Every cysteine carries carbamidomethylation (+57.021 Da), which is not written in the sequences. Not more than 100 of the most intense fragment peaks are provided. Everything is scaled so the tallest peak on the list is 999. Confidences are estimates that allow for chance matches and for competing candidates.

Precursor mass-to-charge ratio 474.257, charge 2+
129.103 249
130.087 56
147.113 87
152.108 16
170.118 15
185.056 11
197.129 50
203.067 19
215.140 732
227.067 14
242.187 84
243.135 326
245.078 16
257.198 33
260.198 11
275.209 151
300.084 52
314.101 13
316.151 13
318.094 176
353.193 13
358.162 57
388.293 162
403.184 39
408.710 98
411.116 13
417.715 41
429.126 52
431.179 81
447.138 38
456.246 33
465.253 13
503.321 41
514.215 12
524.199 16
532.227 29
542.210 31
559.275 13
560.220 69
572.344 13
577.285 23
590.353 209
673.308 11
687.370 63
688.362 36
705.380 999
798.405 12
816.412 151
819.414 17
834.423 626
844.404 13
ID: LEDSN(deam)KLK
Match probability: 99%
Monoisotopic mass: 946.4971 Da
Share of listed intensity explained: 87%
Bonds covered: 7 of 7
Source protein: Dual specificity protein phosphatase 16 (DUSP16, Q9BY84)
Position in protein: 390-397
Measured neutral mass: 946.499 Da
Order taken from the database: none
Annotated peaks: y6 = 705.380, a2 = 215.140, y7 = 834.423, b2 = 243.135, y1-H2O = 129.103, y5 = 590.353, internal DSN(deam) = 318.094, y3 = 388.293, y7-H2O = 816.412, y7-H2O^2 = 408.710, y1 = 147.113, y2-H2O = 242.187, b5 = 560.220, y6-H2O = 687.370, b3 = 358.162, y1-NH3 = 130.087, internal DSN(deam)-H2O = 300.084, y4 = 503.321, y7^2 = 417.715, internal EDSN(deam) = 447.138, b5-H2O = 542.210, a5 = 532.227, internal DS = 203.067, internal ED = 245.078, internal ED-H2O = 227.067, prec-H2O^2 = 465.253, y5-H2O = 572.344, y6^2 = 353.193, internal DS-H2O = 185.056, y2 = 260.198

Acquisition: Sample: Homo sapiens. Peptides were produced with trypsin as the protease. Frag. method: HCD.